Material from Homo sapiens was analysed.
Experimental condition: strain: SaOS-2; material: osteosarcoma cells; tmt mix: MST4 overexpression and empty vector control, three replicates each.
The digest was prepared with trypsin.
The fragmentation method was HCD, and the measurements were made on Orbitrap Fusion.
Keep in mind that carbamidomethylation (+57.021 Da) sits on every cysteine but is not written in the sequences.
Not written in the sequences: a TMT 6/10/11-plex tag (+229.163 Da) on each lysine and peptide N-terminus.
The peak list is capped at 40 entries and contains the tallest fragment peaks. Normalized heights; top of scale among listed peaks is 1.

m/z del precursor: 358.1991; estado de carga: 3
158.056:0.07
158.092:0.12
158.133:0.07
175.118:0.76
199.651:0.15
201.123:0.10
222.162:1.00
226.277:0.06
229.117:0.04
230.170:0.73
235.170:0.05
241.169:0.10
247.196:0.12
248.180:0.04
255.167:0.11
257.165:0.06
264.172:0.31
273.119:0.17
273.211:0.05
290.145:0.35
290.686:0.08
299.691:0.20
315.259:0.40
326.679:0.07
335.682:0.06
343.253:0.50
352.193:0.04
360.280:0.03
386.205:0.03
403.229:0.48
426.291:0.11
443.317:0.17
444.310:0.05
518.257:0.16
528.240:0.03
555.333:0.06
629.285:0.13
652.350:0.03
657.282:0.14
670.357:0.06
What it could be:
1) DLPDEVR, 80%
Measured neutral mass: 1071.575 Da
Fragment matches:
175.118: y1+
230.170: intact tag
403.229: y3+
518.257: y4+
158.092: y1-NH3+
555.333: b3+
670.357: b4+
352.193: precursor-H2O+++
652.350: b4-H2O+
386.205: y3-NH3+